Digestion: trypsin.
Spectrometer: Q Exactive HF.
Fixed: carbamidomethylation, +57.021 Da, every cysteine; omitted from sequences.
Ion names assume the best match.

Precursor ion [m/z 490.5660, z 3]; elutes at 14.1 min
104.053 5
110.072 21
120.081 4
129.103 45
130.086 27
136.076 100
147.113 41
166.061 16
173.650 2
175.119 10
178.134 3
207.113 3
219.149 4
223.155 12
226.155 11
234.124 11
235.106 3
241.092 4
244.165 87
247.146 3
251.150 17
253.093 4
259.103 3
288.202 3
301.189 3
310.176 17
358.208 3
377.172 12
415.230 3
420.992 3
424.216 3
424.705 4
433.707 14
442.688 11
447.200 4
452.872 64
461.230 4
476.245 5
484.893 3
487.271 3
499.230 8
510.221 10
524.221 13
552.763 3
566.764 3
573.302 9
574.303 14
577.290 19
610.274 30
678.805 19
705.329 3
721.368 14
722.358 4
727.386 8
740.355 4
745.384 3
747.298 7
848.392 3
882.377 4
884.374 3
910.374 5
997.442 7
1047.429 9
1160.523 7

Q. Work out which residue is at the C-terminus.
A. Lysine [K].

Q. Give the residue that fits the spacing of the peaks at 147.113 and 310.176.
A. The two peaks differ by 163.063; this matches tyrosine (Y), residue mass 163.063.

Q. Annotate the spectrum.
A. 147.11 -> y1 +K, 310.18 -> y2 +Y, 705.33 -> y5 +TMY, 552.76 -> y8²⁺ +RNE, 610.27 -> y9²⁺ +D, 678.81 -> y10²⁺ +H, 452.87 -> y10³⁺, 251.15 -> b2 +LH, 433.71 -> b7²⁺, 997.44 -> b8 +M, 499.23 -> b8²⁺, 1160.52 -> b9 +Y, 129.10 -> y1-H2O, 130.09 -> y1-NH3, 848.39 -> b7-H2O, 424.71 -> b7-H2O²⁺, 223.16 -> a2, 484.89 -> prec-NH3³⁺, 253.09 -> int HD, 104.05 -> imm(M), 110.07 -> imm(H), 136.08 -> imm(Y)

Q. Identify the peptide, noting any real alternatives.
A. LHDRNETMYYK
Estimated confidence: high